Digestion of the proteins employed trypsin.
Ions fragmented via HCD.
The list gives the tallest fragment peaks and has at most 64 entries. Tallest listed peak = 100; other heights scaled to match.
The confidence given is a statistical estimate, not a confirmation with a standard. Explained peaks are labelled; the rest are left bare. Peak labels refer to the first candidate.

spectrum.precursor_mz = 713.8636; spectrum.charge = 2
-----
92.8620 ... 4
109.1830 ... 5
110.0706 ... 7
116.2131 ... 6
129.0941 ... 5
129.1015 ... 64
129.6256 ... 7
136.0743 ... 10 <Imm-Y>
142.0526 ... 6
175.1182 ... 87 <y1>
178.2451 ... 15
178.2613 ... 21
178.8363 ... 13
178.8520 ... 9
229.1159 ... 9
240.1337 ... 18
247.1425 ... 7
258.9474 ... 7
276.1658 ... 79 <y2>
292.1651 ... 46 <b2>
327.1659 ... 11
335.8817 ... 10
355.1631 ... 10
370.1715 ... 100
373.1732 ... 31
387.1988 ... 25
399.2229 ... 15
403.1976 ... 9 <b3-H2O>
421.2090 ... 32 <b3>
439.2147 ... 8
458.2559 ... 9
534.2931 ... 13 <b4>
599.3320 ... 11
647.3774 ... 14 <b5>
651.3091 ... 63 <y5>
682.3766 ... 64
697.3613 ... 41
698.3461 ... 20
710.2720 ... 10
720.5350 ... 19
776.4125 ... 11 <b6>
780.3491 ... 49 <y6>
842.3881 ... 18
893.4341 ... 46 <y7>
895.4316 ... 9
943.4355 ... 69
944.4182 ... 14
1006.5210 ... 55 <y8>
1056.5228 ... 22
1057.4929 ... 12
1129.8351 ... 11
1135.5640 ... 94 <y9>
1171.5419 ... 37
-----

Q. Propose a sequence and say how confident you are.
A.
1) YKELIEPYDTR (firm)

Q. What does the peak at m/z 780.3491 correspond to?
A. The ion at m/z 780.3491 is y6, corresponding to the last 6 residues (EPYDTR), charge 1+.

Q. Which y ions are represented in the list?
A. y1, y2, y5, y6, y7, y8 and y9.